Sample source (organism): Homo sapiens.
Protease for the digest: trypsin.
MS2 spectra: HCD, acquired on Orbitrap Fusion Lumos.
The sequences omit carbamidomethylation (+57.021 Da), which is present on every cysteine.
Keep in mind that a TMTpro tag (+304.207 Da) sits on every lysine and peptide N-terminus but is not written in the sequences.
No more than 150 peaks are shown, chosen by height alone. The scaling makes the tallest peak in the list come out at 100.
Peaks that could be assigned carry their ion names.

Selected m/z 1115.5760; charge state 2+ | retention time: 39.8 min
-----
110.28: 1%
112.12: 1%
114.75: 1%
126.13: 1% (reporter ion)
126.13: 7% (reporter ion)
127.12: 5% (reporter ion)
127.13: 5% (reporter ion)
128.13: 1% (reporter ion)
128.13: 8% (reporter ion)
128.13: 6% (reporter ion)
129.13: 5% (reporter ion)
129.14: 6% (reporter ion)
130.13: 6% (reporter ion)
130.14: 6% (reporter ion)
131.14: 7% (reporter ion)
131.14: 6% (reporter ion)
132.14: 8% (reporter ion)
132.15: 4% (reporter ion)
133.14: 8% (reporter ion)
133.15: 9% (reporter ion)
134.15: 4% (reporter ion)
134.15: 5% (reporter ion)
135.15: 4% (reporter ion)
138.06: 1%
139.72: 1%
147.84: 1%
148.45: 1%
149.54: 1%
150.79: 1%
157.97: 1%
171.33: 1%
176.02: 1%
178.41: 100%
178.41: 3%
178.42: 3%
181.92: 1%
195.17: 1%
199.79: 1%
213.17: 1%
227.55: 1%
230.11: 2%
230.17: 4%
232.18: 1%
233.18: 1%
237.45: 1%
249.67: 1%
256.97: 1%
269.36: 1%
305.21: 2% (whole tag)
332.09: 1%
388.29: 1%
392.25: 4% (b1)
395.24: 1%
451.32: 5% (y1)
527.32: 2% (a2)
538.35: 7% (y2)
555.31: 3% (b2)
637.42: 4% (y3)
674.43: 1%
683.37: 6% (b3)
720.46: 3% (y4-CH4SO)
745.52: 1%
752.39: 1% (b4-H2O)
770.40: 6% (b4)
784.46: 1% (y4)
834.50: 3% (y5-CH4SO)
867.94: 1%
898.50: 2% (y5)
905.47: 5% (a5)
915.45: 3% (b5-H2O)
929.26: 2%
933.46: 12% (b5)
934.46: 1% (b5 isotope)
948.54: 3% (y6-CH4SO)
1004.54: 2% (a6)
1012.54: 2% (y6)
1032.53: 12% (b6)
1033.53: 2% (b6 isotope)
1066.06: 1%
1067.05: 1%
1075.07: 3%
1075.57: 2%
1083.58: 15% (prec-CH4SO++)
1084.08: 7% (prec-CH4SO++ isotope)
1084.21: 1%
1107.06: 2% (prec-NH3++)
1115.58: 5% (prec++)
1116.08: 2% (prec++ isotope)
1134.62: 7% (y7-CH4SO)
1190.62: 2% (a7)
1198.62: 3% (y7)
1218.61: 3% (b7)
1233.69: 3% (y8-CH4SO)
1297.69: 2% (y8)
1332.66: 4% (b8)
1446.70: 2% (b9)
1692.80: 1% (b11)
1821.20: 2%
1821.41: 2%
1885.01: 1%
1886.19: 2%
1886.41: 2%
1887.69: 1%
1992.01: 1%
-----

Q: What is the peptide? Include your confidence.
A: SYQSYVWNNM(ox)VSK [99%]

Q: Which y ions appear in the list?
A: y1, y2, y3, y4, y5, y6, y7 and y8.

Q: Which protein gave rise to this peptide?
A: Pseudouridylate synthase 7 homolog (PUS7, Q96PZ0), residues 478 to 490.